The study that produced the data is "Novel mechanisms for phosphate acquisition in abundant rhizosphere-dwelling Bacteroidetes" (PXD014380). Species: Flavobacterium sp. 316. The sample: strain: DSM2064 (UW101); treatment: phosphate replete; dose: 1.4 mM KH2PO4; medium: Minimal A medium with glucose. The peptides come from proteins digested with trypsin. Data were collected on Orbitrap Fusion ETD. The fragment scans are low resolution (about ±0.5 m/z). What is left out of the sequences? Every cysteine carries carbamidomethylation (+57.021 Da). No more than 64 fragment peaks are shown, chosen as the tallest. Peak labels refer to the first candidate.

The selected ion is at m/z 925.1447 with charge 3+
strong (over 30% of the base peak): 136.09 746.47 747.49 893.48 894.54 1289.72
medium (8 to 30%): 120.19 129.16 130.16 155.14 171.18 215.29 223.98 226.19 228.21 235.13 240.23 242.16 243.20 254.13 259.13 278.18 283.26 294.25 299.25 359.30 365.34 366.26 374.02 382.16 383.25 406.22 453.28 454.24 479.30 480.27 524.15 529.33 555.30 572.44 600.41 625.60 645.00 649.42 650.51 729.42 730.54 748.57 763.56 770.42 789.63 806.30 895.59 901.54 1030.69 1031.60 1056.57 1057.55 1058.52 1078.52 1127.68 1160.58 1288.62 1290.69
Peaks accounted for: Imm-F at 120.19 | y1-H2O at 129.16 | y1-NH3 at 130.16 | Imm-Y at 136.09 | y4²⁺ at 240.23 | b2 at 278.18 | y2 at 294.25 | y3 at 365.34 | b3 at 406.22 | y4 at 479.30 | b10²⁺ at 645.00 | y6 at 649.42 | y7-NH3 at 729.42 | y7 at 746.47 | y7 M+1 at 747.49 | b6-H2O at 770.42 | y8 at 893.48 | b7 at 901.54 | b8 at 1030.69 | y9 at 1056.57 | y10 at 1127.68 | b10 at 1288.62
Likeliest peptide: YNQLLRIEEELGSTAYFPGLNAFK (firm)
Error: -0.0 ppm; Bond coverage: 13 of 23; Neutral mass: 2772.412 Da; Stretches of unproven order: Y1-N2, L4-I7, L11-T14, G19-L20, F23-K24